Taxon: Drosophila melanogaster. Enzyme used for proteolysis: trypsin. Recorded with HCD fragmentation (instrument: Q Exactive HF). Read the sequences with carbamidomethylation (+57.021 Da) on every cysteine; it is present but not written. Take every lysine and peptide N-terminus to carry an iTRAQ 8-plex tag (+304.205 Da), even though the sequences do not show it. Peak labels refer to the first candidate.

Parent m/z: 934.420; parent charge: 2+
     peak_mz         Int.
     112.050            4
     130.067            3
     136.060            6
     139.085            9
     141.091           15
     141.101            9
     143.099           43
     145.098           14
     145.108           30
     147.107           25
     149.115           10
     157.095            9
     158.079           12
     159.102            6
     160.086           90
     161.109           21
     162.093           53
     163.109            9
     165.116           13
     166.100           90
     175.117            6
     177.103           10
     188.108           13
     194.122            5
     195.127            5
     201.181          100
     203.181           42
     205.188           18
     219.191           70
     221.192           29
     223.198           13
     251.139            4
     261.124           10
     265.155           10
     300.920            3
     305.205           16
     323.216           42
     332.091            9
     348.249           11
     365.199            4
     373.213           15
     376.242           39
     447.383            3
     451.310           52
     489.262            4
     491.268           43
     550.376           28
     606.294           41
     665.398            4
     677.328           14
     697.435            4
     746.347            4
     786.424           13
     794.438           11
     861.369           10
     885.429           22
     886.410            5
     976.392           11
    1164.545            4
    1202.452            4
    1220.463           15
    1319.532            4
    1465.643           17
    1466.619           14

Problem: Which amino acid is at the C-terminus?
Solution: Lysine (K)

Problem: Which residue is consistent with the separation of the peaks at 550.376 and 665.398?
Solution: The difference is 115.022, which corresponds to aspartate (D), residue mass 115.027.

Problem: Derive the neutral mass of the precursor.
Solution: 1866.825 Da, found by subtracting 1.00728 from the m/z and multiplying the difference by 2.

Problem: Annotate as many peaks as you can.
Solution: intact tag 305.205, a1 348.249, b1 376.242, y1 451.310, b2 491.268, y2 550.376, b3 606.294, y3 665.398, b4 677.328, b5-H3PO4 746.347, y4 794.438, b6-H3PO4 861.369, b7-H3PO4 976.392, y8-H3PO4 1164.545, b9-H3PO4 1220.463, b10-H3PO4 1319.532

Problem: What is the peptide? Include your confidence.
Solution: ADDAS[Phospho]DDEDVK 0.99

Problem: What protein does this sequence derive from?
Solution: Ciz1 zinc finger protein, isoform A (Ciz1, Q9VT61), residues 377 to 387.

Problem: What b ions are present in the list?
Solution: b1, b2, b3 and b4.

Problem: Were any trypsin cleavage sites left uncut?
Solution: No site was missed.